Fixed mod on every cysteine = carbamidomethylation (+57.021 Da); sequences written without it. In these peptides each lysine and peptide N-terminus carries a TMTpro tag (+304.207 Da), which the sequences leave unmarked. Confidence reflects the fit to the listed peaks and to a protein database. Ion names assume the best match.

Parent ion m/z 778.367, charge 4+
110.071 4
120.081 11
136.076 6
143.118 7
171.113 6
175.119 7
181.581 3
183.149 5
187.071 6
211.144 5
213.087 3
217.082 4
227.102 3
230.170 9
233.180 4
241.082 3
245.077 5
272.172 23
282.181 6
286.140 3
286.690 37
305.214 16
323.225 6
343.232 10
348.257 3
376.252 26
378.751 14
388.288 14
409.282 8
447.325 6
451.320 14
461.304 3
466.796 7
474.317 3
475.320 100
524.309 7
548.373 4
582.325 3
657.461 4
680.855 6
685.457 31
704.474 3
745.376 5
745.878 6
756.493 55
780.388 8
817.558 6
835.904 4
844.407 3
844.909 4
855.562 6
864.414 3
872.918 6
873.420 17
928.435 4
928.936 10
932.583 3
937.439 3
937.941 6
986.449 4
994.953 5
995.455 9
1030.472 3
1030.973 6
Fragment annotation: 175.12 -> y1 +R | 272.17 -> y2 +P | 704.47 -> y3 +K | 817.56 -> y4 +L | 409.28 -> y4++ | 932.58 -> y5 +D | 466.80 -> y5++ | 524.31 -> y6++ +D | 376.25 -> b1 +A | 475.32 -> b2 +V | 685.46 -> b4 +PI | 756.49 -> b5 +A | 855.56 -> b6 +V | 680.86 -> y9-H3PO4++ | 745.38 -> y10-H3PO4++ | 348.26 -> a1 | 447.33 -> a2 | 657.46 -> a4 | 143.12 -> int(AV-CO) | 171.11 -> int(AV) | 183.15 -> int(PI-CO) | 187.07 -> int(AD) | 211.14 -> int(PI) | 217.08 -> int(DE-CO) | 245.08 -> int(DE) | 282.18 -> int(PIA) | 286.14 -> int(VAD) | 305.21 -> whole tag | 745.88 -> y10-H3PO4++ isotope
Match: AVPIAVADEGES[Phospho]ES[Phospho]EDDDLKPR (99%)
PTMs: phosphorylation on S12 and phosphorylation on S14; Monoisotopic mass: 3109.4391 Da; Matched intensity: 60%; Backbone bonds with an ion: 11 of 21; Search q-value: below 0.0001; Measured neutral mass: 3109.439 Da; Order not fixed by the main ion series: P3-I4, A7-D16

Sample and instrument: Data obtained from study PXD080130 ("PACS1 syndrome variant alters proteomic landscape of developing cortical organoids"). The sample material stems from Homo sapiens. The proteins had been digested by trypsin. Tandem mass spectra were obtained on Orbitrap Fusion Lumos by means of HCD fragmentation.